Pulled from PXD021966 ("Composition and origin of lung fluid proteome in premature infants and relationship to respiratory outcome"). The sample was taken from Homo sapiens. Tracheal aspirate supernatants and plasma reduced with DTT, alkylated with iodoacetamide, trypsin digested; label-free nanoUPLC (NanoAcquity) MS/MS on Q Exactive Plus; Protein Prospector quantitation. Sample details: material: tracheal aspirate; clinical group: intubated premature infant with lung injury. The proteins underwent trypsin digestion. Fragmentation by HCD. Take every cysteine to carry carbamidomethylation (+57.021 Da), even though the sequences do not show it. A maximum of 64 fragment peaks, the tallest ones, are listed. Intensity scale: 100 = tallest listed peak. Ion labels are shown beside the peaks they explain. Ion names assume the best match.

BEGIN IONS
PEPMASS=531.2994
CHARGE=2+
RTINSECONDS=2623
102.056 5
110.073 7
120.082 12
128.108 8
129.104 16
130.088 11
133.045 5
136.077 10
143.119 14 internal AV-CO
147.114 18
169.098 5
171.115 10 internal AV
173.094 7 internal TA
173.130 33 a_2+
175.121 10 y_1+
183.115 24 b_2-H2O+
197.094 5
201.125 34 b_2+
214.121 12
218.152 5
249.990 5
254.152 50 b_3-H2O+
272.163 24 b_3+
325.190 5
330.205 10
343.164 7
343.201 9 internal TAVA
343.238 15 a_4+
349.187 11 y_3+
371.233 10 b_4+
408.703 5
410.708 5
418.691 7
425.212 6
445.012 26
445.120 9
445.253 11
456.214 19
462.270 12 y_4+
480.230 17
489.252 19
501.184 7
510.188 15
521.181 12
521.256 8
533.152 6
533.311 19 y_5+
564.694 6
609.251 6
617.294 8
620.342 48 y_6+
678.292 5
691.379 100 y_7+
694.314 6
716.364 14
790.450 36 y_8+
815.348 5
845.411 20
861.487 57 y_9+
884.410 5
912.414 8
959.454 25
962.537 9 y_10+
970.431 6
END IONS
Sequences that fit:
1. VTAVASALSSR: confident
Molecular formula: C44H80N14O16 | Precursor mass error: -3.2 ppm | Matched intensity: 55% | Bond coverage: 9 of 10 | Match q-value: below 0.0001 | Protein's organism: Homo sapiens | Measured neutral mass: 1060.584 Da | Cleavage: one end was not made by the enzyme | Residues the ladder does not order: none